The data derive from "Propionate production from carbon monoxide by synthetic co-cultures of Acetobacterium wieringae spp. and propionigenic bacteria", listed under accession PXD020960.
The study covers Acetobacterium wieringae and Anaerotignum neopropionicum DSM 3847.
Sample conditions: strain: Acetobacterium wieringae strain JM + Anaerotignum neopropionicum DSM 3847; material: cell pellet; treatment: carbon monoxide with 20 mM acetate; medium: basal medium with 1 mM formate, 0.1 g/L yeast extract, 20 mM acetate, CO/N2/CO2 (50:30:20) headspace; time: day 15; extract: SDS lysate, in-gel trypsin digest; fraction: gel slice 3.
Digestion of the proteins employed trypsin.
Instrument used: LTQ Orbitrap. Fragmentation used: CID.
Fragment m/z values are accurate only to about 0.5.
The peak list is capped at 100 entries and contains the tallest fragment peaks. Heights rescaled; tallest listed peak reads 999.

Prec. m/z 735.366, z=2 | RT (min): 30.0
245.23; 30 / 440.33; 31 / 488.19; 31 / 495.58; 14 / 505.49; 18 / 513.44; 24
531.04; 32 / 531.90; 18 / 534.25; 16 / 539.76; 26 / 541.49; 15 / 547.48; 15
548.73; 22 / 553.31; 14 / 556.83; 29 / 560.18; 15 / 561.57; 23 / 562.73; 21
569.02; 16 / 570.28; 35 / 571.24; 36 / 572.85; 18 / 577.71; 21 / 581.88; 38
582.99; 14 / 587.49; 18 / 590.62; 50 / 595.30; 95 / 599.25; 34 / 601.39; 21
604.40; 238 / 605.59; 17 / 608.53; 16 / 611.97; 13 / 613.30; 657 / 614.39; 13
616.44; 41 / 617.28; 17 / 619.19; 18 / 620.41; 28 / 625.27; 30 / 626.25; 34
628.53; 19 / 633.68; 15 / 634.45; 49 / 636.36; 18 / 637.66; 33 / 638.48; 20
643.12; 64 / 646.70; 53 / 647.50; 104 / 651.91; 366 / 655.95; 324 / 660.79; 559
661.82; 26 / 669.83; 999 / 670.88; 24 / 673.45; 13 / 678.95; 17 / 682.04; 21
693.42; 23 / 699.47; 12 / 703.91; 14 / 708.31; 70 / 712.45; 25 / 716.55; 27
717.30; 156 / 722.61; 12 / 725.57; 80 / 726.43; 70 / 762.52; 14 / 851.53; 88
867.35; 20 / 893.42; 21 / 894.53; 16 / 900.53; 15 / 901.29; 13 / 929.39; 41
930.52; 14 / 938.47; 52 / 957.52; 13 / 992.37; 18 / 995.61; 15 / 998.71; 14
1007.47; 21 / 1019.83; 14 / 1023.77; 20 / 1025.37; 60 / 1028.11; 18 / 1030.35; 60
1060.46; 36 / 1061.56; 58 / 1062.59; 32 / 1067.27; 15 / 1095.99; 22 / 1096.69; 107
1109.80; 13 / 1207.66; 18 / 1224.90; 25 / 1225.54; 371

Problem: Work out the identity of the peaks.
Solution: y2 +IL (245.23), b5 (440.33), b10 (851.53), b11 +S (938.47), b12 +S (1025.37), b13 +A (1096.69), b14 +E (1225.54), b15++ +I (669.83), y6-H2O (601.39), y14-H2O++ (647.50), b12-H2O (1007.47), b14++ or y13++ (613.30)

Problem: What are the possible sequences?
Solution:
#1 ASSGHPGGSLSSAEIL: 99%

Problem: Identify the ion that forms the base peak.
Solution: At m/z 669.83: b15++, corresponding to the first 15 residues (ASSGHPGGSLSSAEI), charge 2+.

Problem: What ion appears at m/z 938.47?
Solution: The peak at m/z 938.47 is the ion b11, which here means the first 11 residues (ASSGHPGGSLS), charge 1+.

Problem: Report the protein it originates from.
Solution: Transketolase (tktA, A0A1F2PN56, Acetobacterium wieringae), residues 22 to 37.

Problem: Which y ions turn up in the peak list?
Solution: y2.